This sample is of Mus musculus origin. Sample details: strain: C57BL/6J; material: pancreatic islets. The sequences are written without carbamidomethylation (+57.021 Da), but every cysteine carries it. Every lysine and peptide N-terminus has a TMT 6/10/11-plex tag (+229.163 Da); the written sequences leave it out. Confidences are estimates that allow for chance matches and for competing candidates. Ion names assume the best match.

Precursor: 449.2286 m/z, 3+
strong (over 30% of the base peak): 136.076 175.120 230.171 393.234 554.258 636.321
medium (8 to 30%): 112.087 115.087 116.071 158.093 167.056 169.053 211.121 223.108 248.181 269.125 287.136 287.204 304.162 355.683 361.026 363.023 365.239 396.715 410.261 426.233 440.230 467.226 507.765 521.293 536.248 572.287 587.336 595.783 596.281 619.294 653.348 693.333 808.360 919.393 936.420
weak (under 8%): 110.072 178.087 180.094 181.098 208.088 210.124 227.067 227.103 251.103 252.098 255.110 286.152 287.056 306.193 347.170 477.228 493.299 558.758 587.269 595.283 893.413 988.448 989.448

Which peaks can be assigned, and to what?
136.076,Imm-Y
175.120,y1
554.258,y4
230.171,cleaved tag
393.234,b1
636.321,b3
355.683,y5^2+
467.226,y3
112.087,Imm-R-17
304.162,y2
365.239,a1
223.108,int SY-28
521.293,b2
396.715,b4^2+
158.093,y1-17
808.360,y6-17
936.420,y7-17
536.248,y4-18
693.333,y5-17
287.136,y2-17
440.230,b5^2+
619.294,b3-17
251.103,int SY
477.228,y7^2+
347.170,y5-17^2+
493.299,a2
286.152,y2-18

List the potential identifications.
YQN[Deamidated]RSYER
Conf.: very strong
Competing matches: n/a

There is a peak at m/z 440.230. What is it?
Ion: b5^2+. m/z: 440.230. Corresponds to the first 5 residues (YQNRS), charge 2+.

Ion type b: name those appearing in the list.
b1, b2, b3, b4 and b5.

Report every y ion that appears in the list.
y1, y2, y3, y4, y5 and y7.

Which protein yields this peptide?
Carboxypeptidase Q (Cpq, Q9WVJ3), residues 57 to 64.